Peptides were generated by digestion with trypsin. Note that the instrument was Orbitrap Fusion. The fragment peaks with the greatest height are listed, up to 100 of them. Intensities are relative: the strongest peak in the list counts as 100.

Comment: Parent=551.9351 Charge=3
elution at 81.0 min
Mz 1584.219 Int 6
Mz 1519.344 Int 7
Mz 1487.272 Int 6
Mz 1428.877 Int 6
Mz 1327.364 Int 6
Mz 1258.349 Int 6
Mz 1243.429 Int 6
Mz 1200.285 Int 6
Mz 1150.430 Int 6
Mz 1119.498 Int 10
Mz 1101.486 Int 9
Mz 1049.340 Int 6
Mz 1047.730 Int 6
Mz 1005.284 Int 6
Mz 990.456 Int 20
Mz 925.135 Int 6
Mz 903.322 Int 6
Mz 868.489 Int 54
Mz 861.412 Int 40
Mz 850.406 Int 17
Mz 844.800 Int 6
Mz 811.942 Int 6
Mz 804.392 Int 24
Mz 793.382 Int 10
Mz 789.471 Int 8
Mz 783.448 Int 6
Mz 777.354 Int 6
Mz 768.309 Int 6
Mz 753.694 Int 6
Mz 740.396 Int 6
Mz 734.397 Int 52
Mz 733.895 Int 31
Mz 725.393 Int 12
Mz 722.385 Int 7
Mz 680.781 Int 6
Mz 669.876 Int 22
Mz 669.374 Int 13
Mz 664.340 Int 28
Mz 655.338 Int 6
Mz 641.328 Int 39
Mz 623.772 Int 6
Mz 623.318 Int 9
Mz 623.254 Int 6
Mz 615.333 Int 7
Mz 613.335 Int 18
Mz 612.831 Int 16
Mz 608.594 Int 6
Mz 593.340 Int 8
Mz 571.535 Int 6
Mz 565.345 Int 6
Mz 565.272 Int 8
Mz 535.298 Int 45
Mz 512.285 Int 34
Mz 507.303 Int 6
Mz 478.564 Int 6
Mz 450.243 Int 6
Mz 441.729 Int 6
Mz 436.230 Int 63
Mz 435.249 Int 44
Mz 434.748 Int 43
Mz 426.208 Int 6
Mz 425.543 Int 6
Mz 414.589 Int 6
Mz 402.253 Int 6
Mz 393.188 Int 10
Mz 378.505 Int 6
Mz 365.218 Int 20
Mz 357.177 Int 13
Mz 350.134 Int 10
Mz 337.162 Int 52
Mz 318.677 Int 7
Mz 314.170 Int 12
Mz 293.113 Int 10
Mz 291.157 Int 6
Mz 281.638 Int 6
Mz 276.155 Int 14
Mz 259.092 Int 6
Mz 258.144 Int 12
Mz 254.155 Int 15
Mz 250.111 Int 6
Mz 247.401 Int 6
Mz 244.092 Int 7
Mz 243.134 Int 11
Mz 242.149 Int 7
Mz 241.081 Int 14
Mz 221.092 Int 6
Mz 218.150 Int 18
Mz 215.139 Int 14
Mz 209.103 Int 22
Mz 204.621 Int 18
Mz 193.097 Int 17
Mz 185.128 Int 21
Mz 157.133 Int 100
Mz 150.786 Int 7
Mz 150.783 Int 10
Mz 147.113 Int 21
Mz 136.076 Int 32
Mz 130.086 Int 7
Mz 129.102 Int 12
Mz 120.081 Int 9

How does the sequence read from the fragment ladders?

The precursor at m/z 551.9351 with charge 3+ has a neutral mass of 1652.783 Da.

y ions in order from the C-terminus, measured from water plus a proton (19.018):
y1 147.113: +128.095 = K
y2 218.150: +71.037 = A
y3 365.218: +147.068 = F
y4 512.285: +147.067 = F
y5 641.328: +129.043 = E
y6 804.392: +163.064 = Y
y7 861.412: +57.020 = G
y8 990.456: +129.044 = E
y9 1119.498: +129.042 = E
Mass difference, last y ion to MH+: 534.29 = a gap, left open

b series, N-terminal residue first, counted from a proton (1.007):
b2 209.103: +208.096 = a gap consistent with A + H
b3 337.162: +128.059 = Q
b4 436.230: +99.068 = V
b5 535.298: +99.068 = V
b6 664.340: +129.042 = E
b7 793.382: +129.042 = E
b8 850.406: +57.024 = G

That gives {208.096}QVVEEGYEFFAK; these steps do not settle the rest.

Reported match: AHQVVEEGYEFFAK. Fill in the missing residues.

AH weighs 208.096, for the gap of 208.096.
Total: 1652.783 Da calculated, 1652.783 Da from the precursor.

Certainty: very high, 99%
What each peak is: imm F at 120.081; y1-H2O at 129.102; y1-NH3 at 130.086; imm Y at 136.076; y1 at 147.113; b2 at 209.103; y2 at 218.150; b3 at 337.162; EGY internal at 350.134; y3 at 365.218; b4 at 436.230; a5 at 507.303; y4 at 512.285; b5 at 535.298; y5-H2O at 623.318; y5 at 641.328; b6 at 664.340; b7 at 793.382; y6 at 804.392; b8 at 850.406; y7 at 861.412; y8 at 990.456; y9-H2O at 1101.486; y9 at 1119.498